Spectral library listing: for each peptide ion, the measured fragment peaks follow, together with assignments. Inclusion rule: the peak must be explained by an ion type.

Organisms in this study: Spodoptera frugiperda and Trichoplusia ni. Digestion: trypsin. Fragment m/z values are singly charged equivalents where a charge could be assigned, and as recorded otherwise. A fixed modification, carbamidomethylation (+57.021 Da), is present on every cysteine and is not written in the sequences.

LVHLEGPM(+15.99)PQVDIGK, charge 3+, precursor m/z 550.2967
110.072	79	imm. H
129.102	65	y1-H2O
130.087	25	y1-NH3
147.113	45	y1
185.165	19	a2
204.134	31	y2
317.218	31	y3
325.187	16	b6++
350.218	37	b3
432.246	19	y4
440.214	55	int. PQVD
649.366	100	b6
746.419	47	b7
756.426	95	y7
Certainty: 99%

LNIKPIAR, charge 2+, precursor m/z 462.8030
158.092	15	y1-NH3
175.119	100	y1
200.139	23	a2
211.108	15	b2-NH3
228.134	61	b2
456.293	96	y4
584.387	43	y5
697.471	24	y6
811.514	16	y7
Certainty: 99%

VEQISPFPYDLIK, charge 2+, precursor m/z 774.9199
120.081	15	imm. F
130.086	9	y1-NH3
147.113	19	y1
201.123	55	a2
214.155	33	int. QI-CO
217.133	18	int. PF-CO
229.118	67	b2
233.128	12	int. PY-CO
240.098	24	int. EQ-H2O
242.150	14	int. QI
245.129	15	int. PF
258.109	33	int. EQ
260.197	8	y2
261.123	12	int. PY
329.182	15	a3
332.161	10	int. SPF
357.177	100	b3
373.281	12	y3
376.150	62	int. PYD
488.309	12	y4
489.235	49	int. PYDL
620.267	16	int. PFPYD
733.355	15	int. PFPYDL
748.424	96	y6
895.492	17	y7
992.545	64	y8
1079.577	61	y9
1192.661	14	y10
Certainty: 99%

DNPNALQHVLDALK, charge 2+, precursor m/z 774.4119
110.072	49	imm. H
129.102	70	y1-H2O
130.086	54	y1-NH3
147.113	100	y1
184.108	20	int. NP-CO
212.103	85	int. NP
230.077	51	b2
260.197	30	y2
283.140	75	int. PNA
331.234	41	y3
446.260	27	y4
512.209	25	b5
559.345	29	y5
658.413	25	y6
795.473	55	y7
906.511	27	y8-NH3
923.531	22	y8
1036.616	38	y9
1107.653	42	y10
1318.747	66	y12
Certainty: 99%